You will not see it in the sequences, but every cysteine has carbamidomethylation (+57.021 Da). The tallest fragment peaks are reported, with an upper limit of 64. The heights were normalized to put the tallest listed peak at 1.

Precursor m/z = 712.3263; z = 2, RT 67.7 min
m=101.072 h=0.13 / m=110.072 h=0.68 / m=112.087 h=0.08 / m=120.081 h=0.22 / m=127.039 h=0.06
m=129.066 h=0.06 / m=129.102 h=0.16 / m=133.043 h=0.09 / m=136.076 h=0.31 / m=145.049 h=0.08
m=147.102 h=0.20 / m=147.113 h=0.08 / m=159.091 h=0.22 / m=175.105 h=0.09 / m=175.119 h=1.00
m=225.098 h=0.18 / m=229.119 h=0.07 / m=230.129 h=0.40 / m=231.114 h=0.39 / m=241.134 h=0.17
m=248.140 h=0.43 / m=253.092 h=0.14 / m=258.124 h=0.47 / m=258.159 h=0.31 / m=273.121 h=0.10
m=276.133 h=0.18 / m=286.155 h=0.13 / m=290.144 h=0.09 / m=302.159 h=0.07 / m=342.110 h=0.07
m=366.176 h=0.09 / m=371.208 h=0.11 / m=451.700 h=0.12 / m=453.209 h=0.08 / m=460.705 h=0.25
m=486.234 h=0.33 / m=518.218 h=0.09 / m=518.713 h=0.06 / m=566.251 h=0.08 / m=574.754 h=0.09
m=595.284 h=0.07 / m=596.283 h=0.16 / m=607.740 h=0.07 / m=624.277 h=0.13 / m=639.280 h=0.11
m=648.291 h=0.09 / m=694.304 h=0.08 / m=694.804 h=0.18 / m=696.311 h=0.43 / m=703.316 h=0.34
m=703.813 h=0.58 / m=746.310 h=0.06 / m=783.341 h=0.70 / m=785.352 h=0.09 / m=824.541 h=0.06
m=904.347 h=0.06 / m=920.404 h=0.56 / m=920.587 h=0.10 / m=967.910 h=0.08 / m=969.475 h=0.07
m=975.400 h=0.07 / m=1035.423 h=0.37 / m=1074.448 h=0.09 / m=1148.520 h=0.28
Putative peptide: QFLDHSGWYDR
Posterior probability: 99%
Chemical formula: C65H86N18O19
Monoisotopic mass: 1422.6317 Da
Error: +4.5 ppm
Backbone bonds with an ion: 10 of 10
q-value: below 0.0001
From protein: Dynein axonemal heavy chain 7 (CHLRE_05g244250v5, A0A2K3DSC5)
Protein positions: 2348-2358
Species: Chlamydomonas reinhardtii
Neutral mass: 1422.638 Da
Order not shown by the fragments: none
Peak assignments:
101.072: a1+
110.072: Imm-H
112.087: Imm-R-NH3
120.081: Imm-F
136.076: Imm-Y
159.091: Imm-W
175.119: y1+
225.098: int(HS)
229.119: int(LD)
248.140: a2+
253.092: int(DH)
258.124: b2-H2O+
273.121: y2-NH3+
276.133: b2+
290.144: y2+
366.176: int(LDH)
371.208: b3-H2O+
451.700: y7-H2O++
453.209: y3+
460.705: y7++
486.234: b4-H2O+
518.218: y8++
566.251: y9-NH3++
574.754: y9++
624.277: b5-NH3+
639.280: y4+
648.291: y10++
696.311: y5+
703.316: parent-H2O++
703.813: parent-NH3++
783.341: y6+
785.352: b7+
920.404: y7+
1035.423: y8+
1148.520: y9+

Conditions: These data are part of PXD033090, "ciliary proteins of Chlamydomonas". Sample species: Chlamydomonas reinhardtii. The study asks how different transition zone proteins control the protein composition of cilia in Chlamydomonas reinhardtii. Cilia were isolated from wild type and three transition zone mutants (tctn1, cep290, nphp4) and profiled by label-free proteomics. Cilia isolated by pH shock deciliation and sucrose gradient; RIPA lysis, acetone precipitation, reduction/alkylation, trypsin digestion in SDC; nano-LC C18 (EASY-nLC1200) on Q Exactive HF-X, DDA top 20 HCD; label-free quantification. Recorded for this sample: strain: 21gr (CC-1690, mt+); genotype: wild type; material: cilia. Digested with trypsin. Fragmentation | HCD.